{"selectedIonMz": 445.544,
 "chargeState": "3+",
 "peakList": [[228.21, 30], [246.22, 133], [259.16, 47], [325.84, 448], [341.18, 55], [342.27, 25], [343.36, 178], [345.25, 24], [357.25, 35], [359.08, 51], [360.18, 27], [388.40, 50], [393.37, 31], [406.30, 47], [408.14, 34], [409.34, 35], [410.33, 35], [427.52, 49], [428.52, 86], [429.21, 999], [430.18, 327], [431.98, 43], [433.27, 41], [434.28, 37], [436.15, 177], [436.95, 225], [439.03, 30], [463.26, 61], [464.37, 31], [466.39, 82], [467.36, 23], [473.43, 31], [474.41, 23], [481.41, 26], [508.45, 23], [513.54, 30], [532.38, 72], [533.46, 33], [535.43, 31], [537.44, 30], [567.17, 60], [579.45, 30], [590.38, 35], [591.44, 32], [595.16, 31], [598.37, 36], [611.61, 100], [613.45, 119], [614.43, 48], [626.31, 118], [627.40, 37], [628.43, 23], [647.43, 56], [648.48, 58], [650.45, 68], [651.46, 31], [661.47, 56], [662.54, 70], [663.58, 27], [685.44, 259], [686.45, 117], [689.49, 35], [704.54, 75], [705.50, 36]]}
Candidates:
#1 LHHFDPDYYK (0.95)
PTMs: none | Formula: C64H83N15O17 | Monoisotopic mass: 1333.6091 Da | Intensity explained: 22% | Cleavages seen: 2 of 9 | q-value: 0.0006 | Protein's organism: Selaginella moellendorffii
Peaks accounted for:
325.84  b5++
343.36  y5++
611.61  y9++
650.45  b5
651.46  b5 13C
685.44  y5
686.45  y5 13C

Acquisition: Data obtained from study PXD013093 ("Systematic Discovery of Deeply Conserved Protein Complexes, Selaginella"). Origin (species): Selaginella moellendorffii. Conditions of this sample: run type: fraction series; material: green tissue; extract: native protein extract, size exclusion chromatography; fraction: SEC fraction 04. Protein cleavage by trypsin. Note that the instrument was Orbitrap Fusion Lumos. Fragment masses are of low resolution, good to about 0.5 m/z.